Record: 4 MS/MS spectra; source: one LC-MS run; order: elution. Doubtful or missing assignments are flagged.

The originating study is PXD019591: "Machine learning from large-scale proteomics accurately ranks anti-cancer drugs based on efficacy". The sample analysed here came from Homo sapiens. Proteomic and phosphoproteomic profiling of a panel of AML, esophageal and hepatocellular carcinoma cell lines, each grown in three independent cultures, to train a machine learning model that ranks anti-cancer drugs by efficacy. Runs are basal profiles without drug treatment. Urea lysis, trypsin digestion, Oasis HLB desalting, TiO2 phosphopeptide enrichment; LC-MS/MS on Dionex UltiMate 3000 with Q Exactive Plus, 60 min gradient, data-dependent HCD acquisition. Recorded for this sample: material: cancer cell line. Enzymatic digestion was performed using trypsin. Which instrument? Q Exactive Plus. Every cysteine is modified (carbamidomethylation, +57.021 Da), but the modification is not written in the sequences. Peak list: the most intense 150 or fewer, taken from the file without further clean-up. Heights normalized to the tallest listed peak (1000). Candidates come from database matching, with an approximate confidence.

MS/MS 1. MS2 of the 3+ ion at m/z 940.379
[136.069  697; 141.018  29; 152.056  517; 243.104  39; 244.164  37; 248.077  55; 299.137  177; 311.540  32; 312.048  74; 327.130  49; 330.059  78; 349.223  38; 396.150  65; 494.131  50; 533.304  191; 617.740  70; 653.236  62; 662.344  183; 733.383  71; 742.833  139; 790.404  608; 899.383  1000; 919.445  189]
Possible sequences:
- YYS[Phospho]PCEEHPAETNQNEGAESGTIR (prob. 0.85)
Fragment ions: 299.137: a2; 327.130: b2; 396.150: b3-98; 494.131: b3; 533.304: y5; 653.236: b5-98; 662.344: y6; 733.383: y7; 790.404: y8; 919.445: y9

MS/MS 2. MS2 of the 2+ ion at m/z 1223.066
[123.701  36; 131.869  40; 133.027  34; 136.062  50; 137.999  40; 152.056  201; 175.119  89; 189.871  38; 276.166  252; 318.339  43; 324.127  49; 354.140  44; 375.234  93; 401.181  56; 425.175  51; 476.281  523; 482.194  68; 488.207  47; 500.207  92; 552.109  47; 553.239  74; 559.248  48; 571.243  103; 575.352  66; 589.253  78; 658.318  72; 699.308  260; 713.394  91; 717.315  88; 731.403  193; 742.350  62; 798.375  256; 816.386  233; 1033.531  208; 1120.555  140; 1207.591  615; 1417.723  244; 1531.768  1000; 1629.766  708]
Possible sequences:
- ASASGSGAQVGGPISSGSSASS[Phospho]VTVTR (prob. 0.70)
- ASASGSGAQVGGPISSGSSAS[Phospho]SVTVTR (prob. 0.20)
Fragment ions for the first candidate: 175.119: y1; 276.166: y2; 375.234: y3; 476.281: y4; 500.207: b7-18; 571.243: b8-18; 575.352: y5; 589.253: b8; 699.308: b9-18; 717.315: b9; 731.403: y7-98; 742.350: y6; 798.375: b10-18; 816.386: b10; 1033.531: y11-98; 1120.555: y12-98; 1207.591: y13-98; 1417.723: y15-98; 1531.768: y17-98

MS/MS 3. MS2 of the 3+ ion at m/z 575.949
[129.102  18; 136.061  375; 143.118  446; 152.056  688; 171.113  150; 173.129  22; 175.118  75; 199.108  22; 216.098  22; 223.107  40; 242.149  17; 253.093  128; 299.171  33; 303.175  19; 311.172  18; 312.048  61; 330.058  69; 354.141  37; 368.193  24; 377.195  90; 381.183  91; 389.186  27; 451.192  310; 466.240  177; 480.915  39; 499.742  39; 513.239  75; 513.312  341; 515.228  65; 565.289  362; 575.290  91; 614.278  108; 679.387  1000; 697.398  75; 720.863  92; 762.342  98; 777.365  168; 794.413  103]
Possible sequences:
- GLQSLPTHDPS[Phospho]PLQR (prob. 0.99)
Fragment ions: 143.118: a2; 171.113: b2; 175.118: y1; 199.108: int. PT; 216.098: int. QS; 242.149: int. LQ; 253.093: int. HD; 299.171: b3; 303.175: y2; 354.141: int. THD; 368.193: b4-18; 389.186: y6^2; 451.192: int. PTHD; 466.240: b9-18^2; 513.312: y4; 515.228: y8^2; 565.289: y10-98^2; 614.278: y10^2; 777.365: y6; 794.413: y7-98

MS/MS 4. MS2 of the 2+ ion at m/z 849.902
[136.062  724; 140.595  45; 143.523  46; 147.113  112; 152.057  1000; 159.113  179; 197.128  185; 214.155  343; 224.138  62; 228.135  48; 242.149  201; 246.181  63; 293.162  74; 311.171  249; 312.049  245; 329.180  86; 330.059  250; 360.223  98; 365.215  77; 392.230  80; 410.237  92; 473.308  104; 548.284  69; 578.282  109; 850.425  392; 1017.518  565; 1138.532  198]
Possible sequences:
- QISVSS[Phospho]PGSSTDINVK (prob. 0.75)
- QISVS[Phospho]SPGSSTDINVK (prob. 0.15)
Fragment ions for the first candidate: 147.113: y1; 214.155: a2; 224.138: b2-18; 242.149: b2; 246.181: y2; 311.171: b3-18; 329.180: b3; 360.223: y3; 410.237: b4-18; 473.308: y4; 1017.518: y10